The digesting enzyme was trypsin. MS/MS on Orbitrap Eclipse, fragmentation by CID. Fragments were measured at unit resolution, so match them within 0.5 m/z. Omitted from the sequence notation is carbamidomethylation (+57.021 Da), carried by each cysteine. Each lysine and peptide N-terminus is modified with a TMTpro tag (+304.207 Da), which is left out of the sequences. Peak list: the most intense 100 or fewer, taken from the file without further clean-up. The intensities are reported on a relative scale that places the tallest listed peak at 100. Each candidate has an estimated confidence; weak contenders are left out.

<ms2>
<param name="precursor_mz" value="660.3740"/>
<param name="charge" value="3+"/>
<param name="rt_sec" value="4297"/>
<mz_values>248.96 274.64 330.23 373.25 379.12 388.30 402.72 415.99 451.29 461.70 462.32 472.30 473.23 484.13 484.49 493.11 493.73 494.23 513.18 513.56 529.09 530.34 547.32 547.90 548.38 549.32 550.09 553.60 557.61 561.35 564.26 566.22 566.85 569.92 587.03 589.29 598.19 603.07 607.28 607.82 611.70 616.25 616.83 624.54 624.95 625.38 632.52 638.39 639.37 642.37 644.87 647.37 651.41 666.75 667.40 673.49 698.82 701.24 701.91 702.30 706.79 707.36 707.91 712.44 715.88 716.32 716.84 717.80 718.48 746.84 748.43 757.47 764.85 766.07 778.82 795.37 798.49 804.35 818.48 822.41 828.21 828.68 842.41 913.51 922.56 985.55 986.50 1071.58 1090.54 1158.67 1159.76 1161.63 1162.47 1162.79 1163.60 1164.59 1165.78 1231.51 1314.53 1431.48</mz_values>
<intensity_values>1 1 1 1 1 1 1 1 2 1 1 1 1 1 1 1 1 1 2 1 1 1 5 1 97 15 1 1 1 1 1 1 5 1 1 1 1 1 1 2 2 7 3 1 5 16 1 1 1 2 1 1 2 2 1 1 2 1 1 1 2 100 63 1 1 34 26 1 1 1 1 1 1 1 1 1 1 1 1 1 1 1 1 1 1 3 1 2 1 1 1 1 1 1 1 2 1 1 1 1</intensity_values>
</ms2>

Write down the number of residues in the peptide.
12 residues.

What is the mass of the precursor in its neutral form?
1978.100 Da [(m/z − 1.00728) × 3].

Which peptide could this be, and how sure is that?
NSTQSYFVTVPK 0.99

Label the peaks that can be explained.
y2 (548.38); b6 (985.55); b7++ (566.85); b8++ (616.25); b9++ (666.75); b10++ (716.32); b10-H2O++ or a4 (707.36); y2 13C (549.32); b6 13C (986.50)

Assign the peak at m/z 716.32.
Ion b10++ is the peak at m/z 716.32: the first 10 residues (NSTQSYFVTV), charge 2+.

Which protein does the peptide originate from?
Outer membrane stress sensor protease DegS (KY5_2774, A0A291Q840), residues 787 to 798.

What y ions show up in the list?
y2.

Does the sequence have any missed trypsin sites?
None.